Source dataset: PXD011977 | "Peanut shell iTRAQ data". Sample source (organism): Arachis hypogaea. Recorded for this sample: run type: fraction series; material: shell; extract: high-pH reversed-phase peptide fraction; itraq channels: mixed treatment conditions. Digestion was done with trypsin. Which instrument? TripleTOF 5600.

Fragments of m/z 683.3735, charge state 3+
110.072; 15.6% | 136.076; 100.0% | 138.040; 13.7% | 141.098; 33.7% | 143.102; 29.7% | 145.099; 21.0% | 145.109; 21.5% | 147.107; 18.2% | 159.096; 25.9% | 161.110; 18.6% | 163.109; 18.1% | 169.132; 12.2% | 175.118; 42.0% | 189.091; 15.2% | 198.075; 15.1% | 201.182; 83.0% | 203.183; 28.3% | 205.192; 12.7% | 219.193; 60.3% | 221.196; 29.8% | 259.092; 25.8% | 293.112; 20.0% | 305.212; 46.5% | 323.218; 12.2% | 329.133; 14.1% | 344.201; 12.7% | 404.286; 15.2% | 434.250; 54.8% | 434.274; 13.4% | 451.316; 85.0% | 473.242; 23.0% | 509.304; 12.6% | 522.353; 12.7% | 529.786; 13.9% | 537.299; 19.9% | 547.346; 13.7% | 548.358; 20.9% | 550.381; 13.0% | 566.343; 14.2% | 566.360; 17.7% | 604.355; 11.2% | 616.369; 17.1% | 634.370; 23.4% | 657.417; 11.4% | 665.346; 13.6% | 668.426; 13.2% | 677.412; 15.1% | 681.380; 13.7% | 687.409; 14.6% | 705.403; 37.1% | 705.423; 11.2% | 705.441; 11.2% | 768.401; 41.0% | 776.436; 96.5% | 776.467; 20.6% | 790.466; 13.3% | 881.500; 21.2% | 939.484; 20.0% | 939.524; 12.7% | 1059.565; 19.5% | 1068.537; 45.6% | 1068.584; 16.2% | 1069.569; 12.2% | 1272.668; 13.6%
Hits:
- [iTRAQ8plex]-EISAAYEVLSDDK[iTRAQ8plex] (99%)
Modifications: an iTRAQ 8-plex tag on the N-terminus and an iTRAQ 8-plex tag on K13 | Mass error: +2.5 ppm | Intensity explained: 42% | Bond coverage: 12 of 12 | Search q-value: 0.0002 | Protein match: Chaperone protein DnaJ (Ahy_A07g037400, A0A445CIN8) | Position in protein: 117-129 | Organism: Arachis hypogaea | Measured neutral mass: 2047.099 Da | Residues whose order the peaks leave open: none
Peak identities: y1+ (451.32), y2+ (566.34), y3+ (681.38), y4+ (768.40), y5+ (881.50), y8+ (1272.67), b1+ (434.25), b2+ (547.35), b3+ (634.37), b4+ (705.40), b5+ (776.44), b6+ (939.52), b7+ (1068.54), b3-H2O+ (616.37), b4-H2O+ (687.41), a4+ (677.41), imm(Y) (136.08), cleaved tag (305.21)